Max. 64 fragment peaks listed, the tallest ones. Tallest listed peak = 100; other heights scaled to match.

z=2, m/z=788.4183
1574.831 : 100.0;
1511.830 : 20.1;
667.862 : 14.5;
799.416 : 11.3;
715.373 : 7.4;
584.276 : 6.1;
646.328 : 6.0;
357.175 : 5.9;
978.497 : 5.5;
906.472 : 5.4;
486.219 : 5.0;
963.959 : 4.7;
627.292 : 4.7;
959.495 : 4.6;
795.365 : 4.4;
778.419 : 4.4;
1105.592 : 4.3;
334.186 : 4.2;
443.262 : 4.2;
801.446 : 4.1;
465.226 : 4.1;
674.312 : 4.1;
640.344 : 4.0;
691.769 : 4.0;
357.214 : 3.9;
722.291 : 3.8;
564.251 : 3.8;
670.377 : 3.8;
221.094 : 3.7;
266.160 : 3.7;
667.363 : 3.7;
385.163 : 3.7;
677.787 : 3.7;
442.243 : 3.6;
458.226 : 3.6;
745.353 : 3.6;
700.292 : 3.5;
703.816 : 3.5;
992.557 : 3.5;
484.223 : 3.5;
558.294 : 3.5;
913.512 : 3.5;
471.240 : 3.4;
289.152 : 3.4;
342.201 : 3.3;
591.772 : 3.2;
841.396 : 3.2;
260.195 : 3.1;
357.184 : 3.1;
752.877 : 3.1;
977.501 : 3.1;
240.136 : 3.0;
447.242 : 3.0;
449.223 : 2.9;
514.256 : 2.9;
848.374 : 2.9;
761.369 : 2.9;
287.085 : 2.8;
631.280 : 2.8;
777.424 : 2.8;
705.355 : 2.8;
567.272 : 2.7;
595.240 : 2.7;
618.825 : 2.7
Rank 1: LEVEKAEIM[+15.9949]EQIK
Conf.: near certain, 99%
Calculated mass: 1574.8226 Da
Error: -0.3 ppm
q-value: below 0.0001
Precursor neutral mass: 1574.822 Da
Stretches of unproven order: L1-E2, I8-Q11
Peak assignments:
260.195 y2+ +IK
777.424 y6+
906.472 y7+ +E
977.501 y8+ +A
1105.592 y9+ +K
667.363 y11++ +VE
342.201 b3+ +LEV
471.240 b4+ +E
670.377 b6+ +KA
799.416 b7+ +E
715.373 b12++
646.328 y5-H2O+
959.495 y8-H2O+

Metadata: Biological source: Caulobacter vibrioides NA1000. The sample: strain: NA1000; material: whole cells. Proteins were cut into peptides with trypsin. The mass spectrometer used for acquisition was timsTOF Pro.